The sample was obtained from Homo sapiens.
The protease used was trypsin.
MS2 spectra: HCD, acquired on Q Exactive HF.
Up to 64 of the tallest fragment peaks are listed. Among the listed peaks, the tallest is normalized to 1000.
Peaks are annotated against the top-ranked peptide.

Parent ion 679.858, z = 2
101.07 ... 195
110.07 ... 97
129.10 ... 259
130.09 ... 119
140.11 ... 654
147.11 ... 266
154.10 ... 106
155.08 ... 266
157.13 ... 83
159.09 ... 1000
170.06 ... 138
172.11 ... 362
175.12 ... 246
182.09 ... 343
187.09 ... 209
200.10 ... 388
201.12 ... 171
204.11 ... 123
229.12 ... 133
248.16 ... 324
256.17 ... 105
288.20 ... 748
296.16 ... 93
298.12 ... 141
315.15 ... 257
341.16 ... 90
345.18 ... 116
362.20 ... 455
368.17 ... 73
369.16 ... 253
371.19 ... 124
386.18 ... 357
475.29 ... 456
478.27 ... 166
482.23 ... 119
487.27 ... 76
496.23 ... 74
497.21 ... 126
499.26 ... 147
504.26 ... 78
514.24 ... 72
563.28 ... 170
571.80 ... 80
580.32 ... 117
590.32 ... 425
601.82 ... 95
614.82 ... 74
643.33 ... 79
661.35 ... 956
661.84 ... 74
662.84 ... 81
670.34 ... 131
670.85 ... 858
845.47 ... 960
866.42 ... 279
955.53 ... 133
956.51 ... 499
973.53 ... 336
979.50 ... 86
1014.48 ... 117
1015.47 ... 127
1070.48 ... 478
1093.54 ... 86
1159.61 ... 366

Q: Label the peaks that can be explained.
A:
mz,ion
159.09,immonium W
845.47,y7
661.35,y6
670.85,precursor-H2O(2+)
956.51,y8-NH3
475.29,y4
362.20,y3
590.32,y5
200.10,b2
1159.61,y9
172.11,a2
386.18,b3
182.09,b2-H2O
973.53,y8
248.16,y2
866.42,b7-H2O
147.11,y1
129.10,y1-H2O
315.15,int WQ
369.16,b3-NH3
101.07,a1
201.12,int DI-CO
478.27,y8-H2O(2+)
499.26,b8(2+)
229.12,int DI
497.21,b4-NH3
371.19,int K(+56.03)AD
130.09,y1-NH3
580.32,y9(2+)
345.18,y3-NH3
256.17,int K(+56.03)A
979.50,b8-H2O
1093.54,b9-H2O
571.80,y9-NH3(2+)
487.27,y8(2+)
496.23,b4-H2O
368.17,b3-H2O
514.24,b4

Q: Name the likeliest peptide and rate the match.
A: QAWQK(+56.03)ADINTK
Reliability: 90%

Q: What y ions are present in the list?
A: y1, y2, y3, y4, y5, y6, y7, y8 and y9.

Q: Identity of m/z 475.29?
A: Ion y4 is the peak at m/z 475.29: the last 4 residues (INTK), charge 1+.

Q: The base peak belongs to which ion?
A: m/z 159.09 is assigned as immonium W, that is, the immonium ion of tryptophan.